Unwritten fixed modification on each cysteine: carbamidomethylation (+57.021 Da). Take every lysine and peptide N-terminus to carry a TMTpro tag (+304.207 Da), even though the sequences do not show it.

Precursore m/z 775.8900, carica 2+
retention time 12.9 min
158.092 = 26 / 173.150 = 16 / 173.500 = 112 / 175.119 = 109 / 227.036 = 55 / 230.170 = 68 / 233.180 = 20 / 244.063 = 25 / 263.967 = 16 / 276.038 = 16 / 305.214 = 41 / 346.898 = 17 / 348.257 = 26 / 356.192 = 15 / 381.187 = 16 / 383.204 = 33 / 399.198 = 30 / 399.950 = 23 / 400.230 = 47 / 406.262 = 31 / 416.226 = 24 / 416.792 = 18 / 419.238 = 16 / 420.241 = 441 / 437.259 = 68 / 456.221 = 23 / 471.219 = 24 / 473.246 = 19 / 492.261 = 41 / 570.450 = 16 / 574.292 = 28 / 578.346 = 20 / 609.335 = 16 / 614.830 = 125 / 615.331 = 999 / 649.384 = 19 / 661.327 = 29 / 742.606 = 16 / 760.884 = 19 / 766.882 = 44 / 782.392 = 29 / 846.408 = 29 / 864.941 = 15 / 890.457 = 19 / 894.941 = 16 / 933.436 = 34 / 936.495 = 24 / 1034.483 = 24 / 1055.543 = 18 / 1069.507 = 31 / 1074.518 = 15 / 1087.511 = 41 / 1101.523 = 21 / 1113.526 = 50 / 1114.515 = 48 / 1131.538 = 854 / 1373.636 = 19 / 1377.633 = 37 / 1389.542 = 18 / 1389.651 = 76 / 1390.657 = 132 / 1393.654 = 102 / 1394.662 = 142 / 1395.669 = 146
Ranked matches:
1) DPTSANSTGPSGR | 0.99
Molecular formula: C56[13C]7H104N18[15N]2O25
Calculated mass: 1549.7657 Da
Error: -0.2 ppm
Intensity explained: 40%
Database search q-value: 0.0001
Annotation: {"y1-NH3+": 158.09, "y1+": 175.12, "cleaved tag": 305.21, "y4-NH3+": 399.20, "y4+": 416.23, "b1+": 420.24, "y5-NH3+": 456.22, "internal PTSAN": 471.22, "y5+": 473.25, "y6+": 574.29, "y7+": 661.33, "precursor-H2O++": 766.88, "y9+": 846.41, "b6+": 890.46, "y10+": 933.44, "y11+": 1034.48, "y12-H2O+": 1113.53, "y12-NH3+": 1114.52, "y12+": 1131.54}

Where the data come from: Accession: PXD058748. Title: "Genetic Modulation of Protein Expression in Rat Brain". In terms of species, the sample is from Rattus norvegicus. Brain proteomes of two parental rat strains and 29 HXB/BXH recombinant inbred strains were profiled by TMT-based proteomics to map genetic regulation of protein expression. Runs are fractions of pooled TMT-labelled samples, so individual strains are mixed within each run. Experimental condition: material: whole brain. Protein digestion was performed with trypsin. Tandem mass spectra were obtained on Orbitrap Fusion by means of HCD fragmentation.